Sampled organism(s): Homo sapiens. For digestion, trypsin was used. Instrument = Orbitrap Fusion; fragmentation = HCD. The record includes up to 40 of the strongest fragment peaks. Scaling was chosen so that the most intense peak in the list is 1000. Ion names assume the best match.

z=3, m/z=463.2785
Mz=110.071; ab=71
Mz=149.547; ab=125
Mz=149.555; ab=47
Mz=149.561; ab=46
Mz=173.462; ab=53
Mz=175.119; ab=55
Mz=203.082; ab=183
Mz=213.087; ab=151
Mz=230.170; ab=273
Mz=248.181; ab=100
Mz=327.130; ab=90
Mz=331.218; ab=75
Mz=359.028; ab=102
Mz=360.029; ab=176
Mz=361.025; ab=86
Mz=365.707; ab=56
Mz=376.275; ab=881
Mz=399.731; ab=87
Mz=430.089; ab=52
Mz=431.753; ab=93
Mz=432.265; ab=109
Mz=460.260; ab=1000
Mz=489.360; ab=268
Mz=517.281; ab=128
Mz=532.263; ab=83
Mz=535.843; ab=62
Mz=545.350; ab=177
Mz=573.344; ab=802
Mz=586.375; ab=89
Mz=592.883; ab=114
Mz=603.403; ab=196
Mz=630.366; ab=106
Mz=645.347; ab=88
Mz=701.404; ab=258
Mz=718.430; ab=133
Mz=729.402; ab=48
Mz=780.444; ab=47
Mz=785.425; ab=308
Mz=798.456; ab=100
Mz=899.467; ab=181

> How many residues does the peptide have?
8 residues in total.

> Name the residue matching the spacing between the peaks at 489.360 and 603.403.
Gap of 114.043 observed, consistent with residue mass 114.043 for asparagine (N).

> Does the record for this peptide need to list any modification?
Yes. What should be reported: a TMT 6/10/11-plex tag on the N-terminus and a TMT 6/10/11-plex tag on K8.

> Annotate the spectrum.
y1: 376.28
y2: 489.36
y3: 603.40
y4: 718.43
b1: 331.22
b2: 460.26
b3: 573.34
b5: 785.43
b6: 899.47
y3-NH3: 586.38
y4-NH3: 701.40
y5-NH3: 798.46
y5-NH3++: 399.73
a2: 432.27
a3: 545.35
int(PD): 213.09
int(PDN): 327.13
whole tag: 230.17

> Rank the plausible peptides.
(+229.16)-TELPDNLK(+229.16)
Chance of being right: 0.99
Not ruled out: n/a

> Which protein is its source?
Dynein axonemal heavy chain 1 (DNAH1, Q9P2D7), residues 1691 to 1698; it is shared, with other genes numbering 1.